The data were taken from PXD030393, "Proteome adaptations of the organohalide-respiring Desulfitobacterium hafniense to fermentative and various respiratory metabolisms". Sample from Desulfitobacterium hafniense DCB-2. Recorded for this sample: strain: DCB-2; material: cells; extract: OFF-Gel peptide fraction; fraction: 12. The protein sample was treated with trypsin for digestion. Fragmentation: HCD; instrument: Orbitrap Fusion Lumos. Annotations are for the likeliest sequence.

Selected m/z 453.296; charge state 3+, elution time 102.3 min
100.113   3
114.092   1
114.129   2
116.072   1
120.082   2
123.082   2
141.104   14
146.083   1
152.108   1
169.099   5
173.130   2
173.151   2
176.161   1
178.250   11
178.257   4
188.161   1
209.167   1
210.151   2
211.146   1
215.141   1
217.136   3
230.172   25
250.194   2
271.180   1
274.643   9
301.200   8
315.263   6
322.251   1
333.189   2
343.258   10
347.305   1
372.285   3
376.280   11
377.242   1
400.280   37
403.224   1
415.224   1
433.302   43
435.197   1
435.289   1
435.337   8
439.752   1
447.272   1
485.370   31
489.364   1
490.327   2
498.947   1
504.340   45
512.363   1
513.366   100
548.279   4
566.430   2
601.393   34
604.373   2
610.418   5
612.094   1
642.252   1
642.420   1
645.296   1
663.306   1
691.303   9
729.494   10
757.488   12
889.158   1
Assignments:
513.366 b3
504.340 y3
433.302 y2
400.280 b2
601.393 y4
485.370 a3
230.172 cleaved tag
141.104 internal-PA-CO
757.488 b5
376.280 y1
729.494 a5
343.258 b1
301.200 y4++
315.263 a1
610.418 b4
169.099 internal-PA
372.285 a2
120.082 imm(F)
211.146 internal-LP
Candidate: (+229.16)-LGLPFPAGK(+229.16) (99%)
Modifications: a TMT 6/10/11-plex tag on the N-terminus and a TMT 6/10/11-plex tag on K9
Backbone bonds with an ion: 8 of 8
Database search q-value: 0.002
Protein match: N(6)-L-threonylcarbamoyladenine synthase (Dhaf_3503, B8FQ60)
Residues: 179-187
Organism: Desulfitobacterium hafniense
Order taken from the database: none